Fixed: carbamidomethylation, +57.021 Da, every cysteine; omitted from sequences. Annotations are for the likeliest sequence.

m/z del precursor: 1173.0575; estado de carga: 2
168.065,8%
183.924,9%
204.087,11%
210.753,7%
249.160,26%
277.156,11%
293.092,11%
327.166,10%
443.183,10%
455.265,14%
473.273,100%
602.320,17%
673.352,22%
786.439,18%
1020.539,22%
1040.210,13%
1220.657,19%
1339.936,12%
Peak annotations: 249.160 [a2] | 277.156 [b2] | 327.166 [int PGTA] | 455.265 [y5-H2O] | 473.273 [y5] | 602.320 [y6] | 673.352 [y7] | 786.439 [y8] | 1020.539 [y10] | 1220.657 [y12]
Top candidate: YIGTEGGGM[Oxidation]DQSISFLAEPGTAK (confidence 90%)
Modified residues: oxidation on M9 | Precursor error: +4.8 ppm | Neutral mass: 2344.100 Da

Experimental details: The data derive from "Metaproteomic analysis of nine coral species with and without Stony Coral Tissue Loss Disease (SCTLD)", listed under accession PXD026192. Sample details: organism: Colpophyllia natans; material: coral nubbin (tissue with skeleton). Proteins were proteolysed with trypsin. For these measurements the instrument was Orbitrap Fusion Lumos.